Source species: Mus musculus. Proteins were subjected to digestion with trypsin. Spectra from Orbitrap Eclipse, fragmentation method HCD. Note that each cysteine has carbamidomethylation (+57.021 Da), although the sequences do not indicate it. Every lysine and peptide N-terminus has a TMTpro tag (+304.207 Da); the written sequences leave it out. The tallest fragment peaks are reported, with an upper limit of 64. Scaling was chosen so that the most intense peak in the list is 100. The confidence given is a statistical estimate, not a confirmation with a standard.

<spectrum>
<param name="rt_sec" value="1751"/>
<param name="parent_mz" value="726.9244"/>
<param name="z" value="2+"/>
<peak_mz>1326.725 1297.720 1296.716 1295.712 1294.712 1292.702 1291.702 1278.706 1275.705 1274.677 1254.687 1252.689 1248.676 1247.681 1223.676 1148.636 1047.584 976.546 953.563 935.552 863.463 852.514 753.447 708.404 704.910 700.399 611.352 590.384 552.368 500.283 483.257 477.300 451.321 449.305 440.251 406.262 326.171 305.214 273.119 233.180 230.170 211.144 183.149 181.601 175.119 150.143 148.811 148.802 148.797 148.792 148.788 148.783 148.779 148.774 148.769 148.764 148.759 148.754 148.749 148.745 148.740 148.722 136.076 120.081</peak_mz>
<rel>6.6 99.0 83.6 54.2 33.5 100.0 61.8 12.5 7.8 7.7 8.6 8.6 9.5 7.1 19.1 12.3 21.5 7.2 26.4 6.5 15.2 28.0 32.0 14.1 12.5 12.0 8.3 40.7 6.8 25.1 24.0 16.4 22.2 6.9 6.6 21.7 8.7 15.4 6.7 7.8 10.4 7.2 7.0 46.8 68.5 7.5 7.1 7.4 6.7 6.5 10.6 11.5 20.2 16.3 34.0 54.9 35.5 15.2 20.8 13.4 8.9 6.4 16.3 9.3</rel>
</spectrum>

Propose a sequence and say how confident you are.
* TALYVTPLDR	0.99

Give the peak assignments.
136.076: Y immonium, 175.119: y1, 273.119: y2-NH3, 305.214: tag ion, 326.171: int. PLD, 406.262: b1, 449.305: a2, 477.300: b2, 483.257: y4-NH3, 500.283: y4, 590.384: b3, 700.399: y6, 753.447: b4, 852.514: b5, 863.463: y7, 935.552: b6-H2O, 953.563: b6, 976.546: y8, 1047.584: y9

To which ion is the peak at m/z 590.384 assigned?
That peak, m/z 590.384, is b3: the first 3 residues (TAL), charge 1+.

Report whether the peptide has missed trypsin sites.
There are none.